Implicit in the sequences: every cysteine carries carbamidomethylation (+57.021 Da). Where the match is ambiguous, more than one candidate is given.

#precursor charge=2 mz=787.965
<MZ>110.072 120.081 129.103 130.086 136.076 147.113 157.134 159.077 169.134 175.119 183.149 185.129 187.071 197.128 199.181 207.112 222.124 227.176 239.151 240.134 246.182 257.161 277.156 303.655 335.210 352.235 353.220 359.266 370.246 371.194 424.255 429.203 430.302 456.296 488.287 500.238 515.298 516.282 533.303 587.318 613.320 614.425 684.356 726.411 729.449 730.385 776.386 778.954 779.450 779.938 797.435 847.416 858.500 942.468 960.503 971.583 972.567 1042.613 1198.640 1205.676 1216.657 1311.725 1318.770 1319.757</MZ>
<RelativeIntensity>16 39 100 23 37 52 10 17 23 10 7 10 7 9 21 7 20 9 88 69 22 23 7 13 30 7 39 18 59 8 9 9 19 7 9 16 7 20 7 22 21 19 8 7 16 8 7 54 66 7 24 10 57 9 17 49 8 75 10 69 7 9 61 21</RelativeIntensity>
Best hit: QKLYAIEDALALVK
Assignment confidence: 99%
Mods: none; Chemical formula: C73H123N17O21; Calculated mass: 1573.9079 Da; Bond coverage: 11 of 13; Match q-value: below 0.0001; Order not fixed by the main ion series: Q1-K2, A9-L10
Labelled peaks: y1-H2O at 129.103; y1-NH3 at 130.086; Imm-Y at 136.076; y1 at 147.113; int. AI-CO at 157.134; int. DA-CO at 159.077; int. AI at 185.129; int. DA at 187.071; b2-H2O at 239.151; b2-NH3 at 240.134; y2 at 246.182; b2 at 257.161; int. LY at 277.156; b3-H2O at 352.235; b3-NH3 at 353.220; y3 at 359.266; b3 at 370.246; int. DALA at 371.194; y4 at 430.302; b4-H2O at 515.298; b4-NH3 at 516.282; b4 at 533.303; b5-NH3 at 587.318; y6 at 614.425; y7 at 729.449; prec-H2O(2+) at 778.954; prec-NH3(2+) at 779.450; y8 at 858.500; y9 at 971.583; y10 at 1042.613; b11-H2O at 1198.640; y11 at 1205.676; b11 at 1216.657; b12-H2O at 1311.725; y12 at 1318.770

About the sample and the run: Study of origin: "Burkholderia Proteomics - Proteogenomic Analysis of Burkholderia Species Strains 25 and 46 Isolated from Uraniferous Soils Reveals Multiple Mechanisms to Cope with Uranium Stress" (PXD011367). This sample is of Burkholderia sp. H5.7(2011) origin. The sample: strain: SRS-46; genome: SAMN08567954; material: cells; treatment: uranyl nitrate; dose: 1000 µM uranium; time: 1 day; medium: 4 M medium with 0.04% yeast extract. Peptides were produced with trypsin as the protease. Instrument used: Q Exactive.